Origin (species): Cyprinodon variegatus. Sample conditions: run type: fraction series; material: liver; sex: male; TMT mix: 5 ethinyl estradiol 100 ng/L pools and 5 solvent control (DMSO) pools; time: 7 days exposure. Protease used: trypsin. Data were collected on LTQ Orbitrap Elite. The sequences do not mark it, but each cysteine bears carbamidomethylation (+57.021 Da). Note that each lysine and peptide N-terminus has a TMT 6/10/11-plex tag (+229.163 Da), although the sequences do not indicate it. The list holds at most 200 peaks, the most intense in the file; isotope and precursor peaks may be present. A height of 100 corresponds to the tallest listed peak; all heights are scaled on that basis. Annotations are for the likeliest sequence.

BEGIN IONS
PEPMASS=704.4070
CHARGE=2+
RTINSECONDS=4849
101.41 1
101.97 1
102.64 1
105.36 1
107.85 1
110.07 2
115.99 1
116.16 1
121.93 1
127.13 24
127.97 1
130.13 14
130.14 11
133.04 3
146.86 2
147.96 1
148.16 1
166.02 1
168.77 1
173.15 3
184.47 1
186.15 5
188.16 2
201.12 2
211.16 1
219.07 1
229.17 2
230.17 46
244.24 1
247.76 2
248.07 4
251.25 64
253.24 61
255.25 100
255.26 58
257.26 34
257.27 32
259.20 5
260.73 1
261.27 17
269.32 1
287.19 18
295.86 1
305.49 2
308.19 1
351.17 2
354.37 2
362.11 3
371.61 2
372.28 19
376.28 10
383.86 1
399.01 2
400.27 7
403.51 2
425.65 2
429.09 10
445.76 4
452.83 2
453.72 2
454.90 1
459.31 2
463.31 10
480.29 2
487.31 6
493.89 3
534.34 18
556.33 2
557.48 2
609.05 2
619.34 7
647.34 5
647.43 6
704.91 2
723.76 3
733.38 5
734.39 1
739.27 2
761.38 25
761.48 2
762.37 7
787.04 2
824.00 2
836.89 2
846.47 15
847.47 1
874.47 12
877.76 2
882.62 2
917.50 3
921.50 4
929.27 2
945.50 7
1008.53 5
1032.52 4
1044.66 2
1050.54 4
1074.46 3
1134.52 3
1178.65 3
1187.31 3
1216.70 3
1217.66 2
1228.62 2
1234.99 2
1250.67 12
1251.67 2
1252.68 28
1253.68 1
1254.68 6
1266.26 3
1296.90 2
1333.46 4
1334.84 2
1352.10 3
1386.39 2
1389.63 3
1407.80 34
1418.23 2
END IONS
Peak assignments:
y1 +K	376.28
y2 +S	463.31
y3 +A	534.34
y4 +I	647.43
y5 +N	761.48
y6 +C	921.50
y7 +S	1008.53
b1 +G	287.19
b2 +I	400.27
b3 +S	487.31
b4 +C	647.34
b5 +N	761.38
b6 +I	874.47
b7 +A	945.50
b8 +S	1032.52
a1	259.20
a2	372.28
a3	459.31
a4	619.34
a5	733.38
a6	846.47
a7	917.50
prec	1407.80
imm. C(cam)	133.04
cleaved tag	230.17
reporter	127.13
reporter	130.13
reporter	130.14
a5 M+1	734.39
a6 M+1	847.47
Shortlist:
1) GISCNIASK: 99%
Modified residues: only the fixed ones; Chemical formula: C54[13C]8H108N14[15N]2O18S; Precursor error: +2.6 ppm; Backbone bonds with an ion: 8 of 8; Measured neutral mass: 1406.799 Da; Order not fixed by the main ion series: none